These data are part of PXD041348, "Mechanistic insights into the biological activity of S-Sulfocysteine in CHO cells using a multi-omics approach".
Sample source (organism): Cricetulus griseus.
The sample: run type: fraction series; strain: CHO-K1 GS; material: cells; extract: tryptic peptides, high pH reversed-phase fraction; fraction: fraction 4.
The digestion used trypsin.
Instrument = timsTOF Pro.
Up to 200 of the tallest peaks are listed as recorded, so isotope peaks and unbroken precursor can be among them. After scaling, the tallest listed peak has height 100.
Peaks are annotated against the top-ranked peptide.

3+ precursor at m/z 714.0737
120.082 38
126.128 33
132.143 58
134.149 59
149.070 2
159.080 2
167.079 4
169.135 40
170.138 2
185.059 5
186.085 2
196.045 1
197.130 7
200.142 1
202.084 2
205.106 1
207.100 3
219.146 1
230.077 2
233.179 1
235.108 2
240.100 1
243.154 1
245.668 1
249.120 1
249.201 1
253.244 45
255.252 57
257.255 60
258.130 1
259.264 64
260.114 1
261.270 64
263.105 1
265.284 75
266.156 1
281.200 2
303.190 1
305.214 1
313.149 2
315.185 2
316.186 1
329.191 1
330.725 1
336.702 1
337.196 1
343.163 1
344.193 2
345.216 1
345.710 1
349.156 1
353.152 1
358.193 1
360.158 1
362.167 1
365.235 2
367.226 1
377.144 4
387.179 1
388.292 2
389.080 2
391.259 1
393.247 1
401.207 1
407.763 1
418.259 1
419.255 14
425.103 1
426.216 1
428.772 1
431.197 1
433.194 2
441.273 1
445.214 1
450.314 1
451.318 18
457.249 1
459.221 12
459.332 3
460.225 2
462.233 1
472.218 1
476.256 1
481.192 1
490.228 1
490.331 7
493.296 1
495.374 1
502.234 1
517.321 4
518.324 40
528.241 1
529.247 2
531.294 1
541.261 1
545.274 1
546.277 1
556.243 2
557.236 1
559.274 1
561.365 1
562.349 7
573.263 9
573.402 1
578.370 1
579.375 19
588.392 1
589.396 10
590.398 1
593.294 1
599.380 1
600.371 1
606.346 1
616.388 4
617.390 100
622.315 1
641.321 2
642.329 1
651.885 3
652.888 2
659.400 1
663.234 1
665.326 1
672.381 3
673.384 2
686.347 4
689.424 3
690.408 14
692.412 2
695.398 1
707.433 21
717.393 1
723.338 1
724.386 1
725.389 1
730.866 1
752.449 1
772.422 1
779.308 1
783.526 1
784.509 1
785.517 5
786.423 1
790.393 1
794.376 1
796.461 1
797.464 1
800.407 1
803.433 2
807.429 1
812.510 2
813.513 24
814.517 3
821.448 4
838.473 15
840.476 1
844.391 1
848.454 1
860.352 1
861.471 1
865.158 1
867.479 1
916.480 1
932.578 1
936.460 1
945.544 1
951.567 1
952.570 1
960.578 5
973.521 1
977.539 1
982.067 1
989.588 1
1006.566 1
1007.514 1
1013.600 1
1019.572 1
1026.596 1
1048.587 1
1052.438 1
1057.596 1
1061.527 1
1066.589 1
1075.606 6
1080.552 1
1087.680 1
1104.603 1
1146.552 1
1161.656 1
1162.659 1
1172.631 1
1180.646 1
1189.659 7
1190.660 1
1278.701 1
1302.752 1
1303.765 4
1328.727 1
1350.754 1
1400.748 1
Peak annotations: [(451.318, "y1"), (579.375, "y2"), (707.433, "y3"), (838.473, "y4"), (861.471, "y12++"), (419.255, "b1"), (518.324, "b2"), (617.390, "b3"), (813.513, "b5"), (960.578, "b6"), (1075.606, "b7"), (561.365, "y2-H2O"), (562.349, "y2-NH3"), (689.424, "y3-H2O"), (690.408, "y3-NH3"), (345.710, "y3-NH3++"), (821.448, "y4-NH3"), (803.433, "y11-NH3++"), (599.380, "b3-H2O"), (1057.596, "b7-H2O"), (1172.631, "b8-NH3"), (391.259, "a1"), (490.331, "a2"), (589.396, "a3"), (785.517, "a5"), (932.578, "a6"), (344.193, "internal PVF"), (362.167, "internal VFD"), (377.144, "internal FDN"), (459.221, "internal PVFD"), (490.228, "internal FDNL"), (573.263, "internal PVFDN"), (686.347, "internal PVFDNL"), (120.082, "imm. F"), (305.214, "intact tag"), (126.128, "tag reporter"), (132.143, "tag reporter"), (134.149, "tag reporter"), (460.225, "internal PVFD 13C"), (590.398, "a3 13C"), (814.517, "b5 13C")]
Best hit: (+304.21)-NVVPVFDNLMQQK(+304.21) - 0.99
Error: -0.7 ppm; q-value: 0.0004; Protein match: Cathepsin D (Ctsd, G3I4W7); Residues: 206-218; Specificity: one end was not made by the enzyme; Stretches of unproven order: P4-V5, N8-L9